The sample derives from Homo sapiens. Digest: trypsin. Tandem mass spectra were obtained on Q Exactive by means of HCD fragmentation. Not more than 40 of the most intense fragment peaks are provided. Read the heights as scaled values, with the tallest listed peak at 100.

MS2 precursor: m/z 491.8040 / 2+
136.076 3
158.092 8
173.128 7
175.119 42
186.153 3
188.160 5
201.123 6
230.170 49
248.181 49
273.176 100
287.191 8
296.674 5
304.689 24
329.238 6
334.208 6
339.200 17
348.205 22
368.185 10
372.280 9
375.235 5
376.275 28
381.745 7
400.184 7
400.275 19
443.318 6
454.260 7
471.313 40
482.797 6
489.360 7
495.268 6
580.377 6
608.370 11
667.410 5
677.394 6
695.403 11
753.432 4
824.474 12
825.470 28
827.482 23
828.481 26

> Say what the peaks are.
- 175.119: y1
- 375.235: y3
- 287.191: b1
- 400.275: b2
- 471.313: b3
- 608.370: b4
- 304.689: b4++
- 695.403: b5
- 348.205: b5++
- 158.092: y1-NH3
- 495.268: y4-NH3
- 677.394: b5-H2O
- 339.200: b5-H2O++
- 372.280: a2
- 443.318: a3
- 580.377: a4
- 667.410: a5
- 482.797: prec-H2O++
- 230.170: whole tag

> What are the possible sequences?
1. (tmt)-GLAHSIR (0.98)

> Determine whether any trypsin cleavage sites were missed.
The peptide contains none.

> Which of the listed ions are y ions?
y1 and y3.

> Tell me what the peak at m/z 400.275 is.
What appears at m/z 400.275 is b2, namely the first 2 residues (GL), charge 1+.

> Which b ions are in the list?
b1, b2, b3, b4 and b5.